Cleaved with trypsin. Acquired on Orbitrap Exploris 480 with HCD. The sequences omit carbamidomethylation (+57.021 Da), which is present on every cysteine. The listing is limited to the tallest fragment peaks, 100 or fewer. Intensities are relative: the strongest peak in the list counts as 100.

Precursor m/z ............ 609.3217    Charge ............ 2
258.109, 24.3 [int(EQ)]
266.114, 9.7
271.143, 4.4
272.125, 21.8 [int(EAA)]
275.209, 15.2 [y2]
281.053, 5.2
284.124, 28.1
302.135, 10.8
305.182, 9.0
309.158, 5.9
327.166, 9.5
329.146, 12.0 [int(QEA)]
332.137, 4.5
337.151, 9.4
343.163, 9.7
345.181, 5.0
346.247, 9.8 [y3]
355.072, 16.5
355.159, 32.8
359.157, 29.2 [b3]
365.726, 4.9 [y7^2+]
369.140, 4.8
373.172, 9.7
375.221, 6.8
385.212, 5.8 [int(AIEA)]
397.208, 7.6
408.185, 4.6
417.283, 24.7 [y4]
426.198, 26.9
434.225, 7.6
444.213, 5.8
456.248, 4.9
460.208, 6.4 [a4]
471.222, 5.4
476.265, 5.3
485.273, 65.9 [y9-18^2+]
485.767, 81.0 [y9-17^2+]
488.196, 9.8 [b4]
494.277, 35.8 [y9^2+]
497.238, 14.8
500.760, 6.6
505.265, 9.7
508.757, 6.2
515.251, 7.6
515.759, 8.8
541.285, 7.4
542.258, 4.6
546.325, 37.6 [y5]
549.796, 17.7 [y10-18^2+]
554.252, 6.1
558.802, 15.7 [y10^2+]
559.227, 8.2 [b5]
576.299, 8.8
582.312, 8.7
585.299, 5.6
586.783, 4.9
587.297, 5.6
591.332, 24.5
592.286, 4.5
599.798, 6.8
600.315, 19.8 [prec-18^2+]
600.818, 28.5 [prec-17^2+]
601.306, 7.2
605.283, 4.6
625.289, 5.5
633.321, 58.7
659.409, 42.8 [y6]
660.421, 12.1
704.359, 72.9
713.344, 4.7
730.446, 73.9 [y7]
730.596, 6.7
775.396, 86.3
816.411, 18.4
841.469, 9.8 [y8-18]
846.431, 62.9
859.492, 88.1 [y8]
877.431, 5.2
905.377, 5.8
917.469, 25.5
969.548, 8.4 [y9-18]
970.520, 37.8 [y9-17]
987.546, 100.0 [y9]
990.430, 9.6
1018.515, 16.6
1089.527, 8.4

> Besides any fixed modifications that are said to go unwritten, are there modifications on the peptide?
No, none.

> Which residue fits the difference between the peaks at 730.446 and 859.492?
The residue mass of glutamate (E) is 129.043, which matches the gap of 129.046.

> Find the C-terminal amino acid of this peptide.
Residue: lysine (K).

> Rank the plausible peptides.
TEQEAIEAAKK (prob. 0.99)
Apparently also in the isolation window: EATAAAAGAAEASK [z=2] - b3 = 302.135 | y3 = 305.182 | b4 = 373.172 | y4 = 434.225 | y5 = 505.265 | b6 = 515.251 | y6 = 576.299 | y7 = 633.321 | y8 = 704.359 | y9 = 775.396 | y10 = 846.431 | y11 = 917.469 | y12 = 1018.515